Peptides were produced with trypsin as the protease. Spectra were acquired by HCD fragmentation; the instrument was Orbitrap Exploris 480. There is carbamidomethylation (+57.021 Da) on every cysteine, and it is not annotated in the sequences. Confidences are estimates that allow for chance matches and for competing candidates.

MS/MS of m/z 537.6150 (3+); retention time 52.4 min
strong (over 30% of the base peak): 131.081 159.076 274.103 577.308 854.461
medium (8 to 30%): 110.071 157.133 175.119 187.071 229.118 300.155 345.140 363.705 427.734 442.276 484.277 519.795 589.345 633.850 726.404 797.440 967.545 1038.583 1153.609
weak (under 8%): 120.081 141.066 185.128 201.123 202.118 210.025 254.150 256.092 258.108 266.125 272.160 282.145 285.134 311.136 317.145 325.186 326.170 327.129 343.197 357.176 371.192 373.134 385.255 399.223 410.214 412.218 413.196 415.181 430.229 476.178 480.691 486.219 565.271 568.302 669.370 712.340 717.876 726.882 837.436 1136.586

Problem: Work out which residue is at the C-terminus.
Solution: R, arginine.

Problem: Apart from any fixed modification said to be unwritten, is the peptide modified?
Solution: No, none.

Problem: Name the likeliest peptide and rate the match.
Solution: SADAIDALGAHFGPLR
Assignment confidence: 0.99

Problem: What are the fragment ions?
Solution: a2 at 131.08 | y8 at 854.46 | b2 at 159.08 | b3 at 274.10 | y11 2+ at 577.31 | y5 at 589.35 | y6 at 726.40 | int. DAI at 300.16 | y11 at 1153.61 | y4 at 442.28 | y9 at 967.55 | int. AD at 187.07 | y10 2+ at 519.80 | y9 2+ at 484.28 | y12 2+ at 633.85 | y10 at 1038.58 | y6 2+ at 363.71 | y7 at 797.44 | b4 at 345.14 | y1 at 175.12 | int. AI-CO at 157.13 | y8 2+ at 427.73 | int. ID at 229.12 | immonium H at 110.07 | int. DAID at 415.18 | y14 2+ at 726.88 | y13 2+ at 669.37 | int. ADA at 258.11 | int. ADAI at 371.19 | immonium F at 120.08 | y3 at 385.26 | int. GAH at 266.13 | a4 at 317.15 | int. AI at 185.13 | int. DALG at 357.18 | b4-H2O at 327.13 | b3-H2O at 256.09 | y11-H2O 2+ at 568.30 | y8-NH3 at 837.44 | b2-H2O at 141.07 | y7 2+ at 399.22 | y14-H2O 2+ at 717.88 | int. ID-CO at 201.12 | y11-NH3 at 1136.59 | int. HF at 285.13

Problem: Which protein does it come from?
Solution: Jacalin-type lectin domain-containing protein (HID58_038433, A0ABQ8BR02, Brassica napus), residues 281 to 296; number of other genes with the same peptide: 5.

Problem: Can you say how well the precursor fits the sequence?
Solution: The computed m/z is 537.6144; the error is therefore +1.2 ppm.

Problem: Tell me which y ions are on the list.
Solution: y1, y3, y4, y5, y6, y7, y8, y9, y10, y11, y12, y13 and y14.